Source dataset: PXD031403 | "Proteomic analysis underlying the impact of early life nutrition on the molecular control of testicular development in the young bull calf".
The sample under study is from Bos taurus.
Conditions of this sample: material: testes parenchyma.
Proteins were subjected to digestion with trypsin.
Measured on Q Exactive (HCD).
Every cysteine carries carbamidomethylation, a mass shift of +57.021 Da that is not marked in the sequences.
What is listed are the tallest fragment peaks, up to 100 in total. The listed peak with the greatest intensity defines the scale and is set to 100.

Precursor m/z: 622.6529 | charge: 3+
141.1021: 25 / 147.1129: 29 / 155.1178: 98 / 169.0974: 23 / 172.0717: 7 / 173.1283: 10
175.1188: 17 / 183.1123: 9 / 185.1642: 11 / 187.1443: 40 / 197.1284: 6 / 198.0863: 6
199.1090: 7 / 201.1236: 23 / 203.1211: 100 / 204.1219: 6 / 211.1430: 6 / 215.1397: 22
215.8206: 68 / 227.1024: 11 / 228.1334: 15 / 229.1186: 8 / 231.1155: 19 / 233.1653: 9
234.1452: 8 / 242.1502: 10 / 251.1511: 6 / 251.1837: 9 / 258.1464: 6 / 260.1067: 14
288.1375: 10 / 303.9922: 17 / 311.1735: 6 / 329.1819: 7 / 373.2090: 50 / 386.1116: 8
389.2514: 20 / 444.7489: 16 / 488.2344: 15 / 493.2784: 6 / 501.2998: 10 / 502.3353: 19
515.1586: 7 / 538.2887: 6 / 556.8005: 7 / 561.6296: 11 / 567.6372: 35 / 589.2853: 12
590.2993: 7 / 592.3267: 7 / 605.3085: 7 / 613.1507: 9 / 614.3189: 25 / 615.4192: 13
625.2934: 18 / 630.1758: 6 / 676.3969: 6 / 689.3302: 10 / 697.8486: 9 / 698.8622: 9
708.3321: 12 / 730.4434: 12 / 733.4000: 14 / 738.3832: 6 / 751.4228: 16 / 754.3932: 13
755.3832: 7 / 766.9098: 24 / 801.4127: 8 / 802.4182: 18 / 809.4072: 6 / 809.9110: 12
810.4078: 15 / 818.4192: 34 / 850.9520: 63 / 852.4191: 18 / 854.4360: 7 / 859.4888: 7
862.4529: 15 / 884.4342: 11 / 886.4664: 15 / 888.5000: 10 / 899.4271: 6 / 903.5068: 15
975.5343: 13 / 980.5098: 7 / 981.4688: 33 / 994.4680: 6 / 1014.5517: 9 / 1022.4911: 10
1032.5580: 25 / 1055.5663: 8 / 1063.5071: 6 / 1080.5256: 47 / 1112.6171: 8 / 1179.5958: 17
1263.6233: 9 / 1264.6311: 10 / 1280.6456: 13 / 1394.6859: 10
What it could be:
- VMGALNTVVENLHDPEK (firm, 99%)
PTMs: none
Explained intensity: 35%
Backbone bonds with an ion: 14 of 16
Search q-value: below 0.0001
Source protein: Cytoglobin (CYGB, E1BMU2)
Taxon: Bos taurus
Precursor neutral mass: 1864.937 Da
Assigned peaks:
m/z 203.1211: a2
m/z 373.2090: y3
m/z 1080.5256: y9
m/z 818.4192: y15 2+
m/z 981.4688: y8
m/z 147.1129: y1
m/z 231.1155: b2
m/z 625.2934: y5
m/z 852.4191: y7
m/z 1179.5958: y10
m/z 810.4078: y15-NH3 2+ 13C
m/z 488.2344: y4
m/z 260.1067: int(MGA)
m/z 1280.6456: y11
m/z 754.3932: y13 2+
m/z 809.9110: y15-NH3 2+
m/z 242.1502: int(GAL)
m/z 288.1375: b3
m/z 1264.6311: y11-NH3 13C
m/z 1394.6859: y12
m/z 689.3302: y12-NH3 2+
m/z 697.8486: y12 2+
m/z 1263.6233: y11-NH3
m/z 590.2993: y10 2+
m/z 329.1819: int(LNT)
m/z 311.1735: int(LNT-H2O)
m/z 738.3832: y6
m/z 204.1219: a2 13C
m/z 258.1464: y2-H2O
m/z 1063.5071: y9-NH3
m/z 809.4072: y15-H2O 2+